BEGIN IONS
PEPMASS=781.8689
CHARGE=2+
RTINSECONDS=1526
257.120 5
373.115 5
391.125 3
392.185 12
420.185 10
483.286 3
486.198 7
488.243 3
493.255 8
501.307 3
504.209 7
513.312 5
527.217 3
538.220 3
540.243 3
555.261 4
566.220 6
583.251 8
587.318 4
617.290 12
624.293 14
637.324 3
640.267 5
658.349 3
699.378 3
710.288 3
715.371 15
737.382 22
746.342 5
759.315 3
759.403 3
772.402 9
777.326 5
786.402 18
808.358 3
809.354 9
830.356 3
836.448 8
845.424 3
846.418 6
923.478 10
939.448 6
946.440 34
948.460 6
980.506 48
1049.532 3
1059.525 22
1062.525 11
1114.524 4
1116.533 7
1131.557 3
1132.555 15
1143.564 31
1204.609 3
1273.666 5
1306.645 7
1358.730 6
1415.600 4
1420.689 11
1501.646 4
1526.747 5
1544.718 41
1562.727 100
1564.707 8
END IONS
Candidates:
* AANYYGSVIMGSTTK	very strong, 99%
Formula: C68H107N17O23S
Cleavages seen: 10 of 14
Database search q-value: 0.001
Protein match: inositol-3-phosphate synthase (PDIGIT_LOCUS14147, A0A9W4USD0)
Taxon: Periconia digitata
Neutral mass: 1561.723 Da
Residues whose order the peaks leave open: G11-K15
Explained peaks:
- b3, 257.120
- b4, 420.185
- y5, 493.255
- b5-17, 566.220
- b5, 583.251
- y6, 624.293
- b6, 640.267
- b7-17, 710.288
- y7, 737.382
- y14(2+), 746.342
- b8-18, 808.358
- b8-17, 809.354
- y8, 836.448
- y9, 923.478
- b9, 939.448
- y10, 980.506
- y11, 1143.564
- y12, 1306.645
- y13, 1420.689
Likely also present: C(cam)ETILC(cam)AGAVDTPR, 2+, precursor 781.86. Ions: b3 391.125, y4 488.243, b4 504.209, b5 617.290, y6 658.349, y7 715.371, b6 777.326, y8 786.402, y9 946.440

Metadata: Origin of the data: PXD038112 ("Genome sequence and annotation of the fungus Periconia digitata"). The specimen is from Periconia digitata. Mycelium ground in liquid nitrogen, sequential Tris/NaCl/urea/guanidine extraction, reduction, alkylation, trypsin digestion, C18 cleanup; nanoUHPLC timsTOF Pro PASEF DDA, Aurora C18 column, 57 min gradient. Conditions of this sample: strain: Y3 (CNCM I-4278); material: mycelium. The proteins had been digested by trypsin. Measurements were performed with timsTOF Pro as the instrument.